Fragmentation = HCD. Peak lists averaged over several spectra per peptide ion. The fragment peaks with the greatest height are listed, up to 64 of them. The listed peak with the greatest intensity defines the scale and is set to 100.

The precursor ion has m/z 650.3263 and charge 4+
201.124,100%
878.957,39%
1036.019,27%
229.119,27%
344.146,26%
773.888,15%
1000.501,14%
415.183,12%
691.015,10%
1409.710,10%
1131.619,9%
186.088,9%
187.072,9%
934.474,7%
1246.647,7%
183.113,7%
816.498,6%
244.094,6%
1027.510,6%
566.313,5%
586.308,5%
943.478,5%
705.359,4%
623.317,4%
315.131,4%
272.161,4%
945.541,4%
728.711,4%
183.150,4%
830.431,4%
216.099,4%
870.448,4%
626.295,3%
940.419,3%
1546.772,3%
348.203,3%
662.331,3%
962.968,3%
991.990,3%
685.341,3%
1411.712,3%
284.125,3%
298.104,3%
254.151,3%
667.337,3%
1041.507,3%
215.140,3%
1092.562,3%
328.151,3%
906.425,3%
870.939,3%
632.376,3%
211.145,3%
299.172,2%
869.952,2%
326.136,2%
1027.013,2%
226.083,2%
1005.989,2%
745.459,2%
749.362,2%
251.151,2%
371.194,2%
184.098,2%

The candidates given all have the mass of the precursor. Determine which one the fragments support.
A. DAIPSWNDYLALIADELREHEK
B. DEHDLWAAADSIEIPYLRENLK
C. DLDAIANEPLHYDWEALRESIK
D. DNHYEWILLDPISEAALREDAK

C

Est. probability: 0.99
Annotated peaks: y5 (632.38), y6 (745.46), y7 (816.50), y8 (945.54), y9 (1131.62), y9^2 (566.31), y10 (1246.65), y11 (1409.71), y11^2 (705.36), y12 (1546.77), y12^2 (773.89), y13^2 (830.43), y14^2 (878.96), y14^3 (586.31), y15^2 (943.48), y16^2 (1000.50), y16^3 (667.34), y17^2 (1036.02), y17^3 (691.02), y18^2 (1092.56), y18^3 (728.71), b2 (229.12), b3 (344.15), b4 (415.18), y14-H2O^2 (869.95), y14-NH3^2 (870.45), y15-H2O^2 (934.47), y16-NH3^2 (991.99), y17-H2O^2 (1027.01), y17-NH3^2 (1027.51), b3-H2O (326.14), a2 (201.12), int. PL-CO (183.15), int. AN (186.09), int. DA (187.07), int. PL (211.15), int. NE-CO (216.10), int. NE-H2O (226.08), int. NE (244.09), int. LH (251.15), int. IAN (299.17), int. ANE (315.13), int. PLH (348.20), int. DAIA (371.19), int. PLHYD (626.30), y14-NH3^2 iso1 (870.94)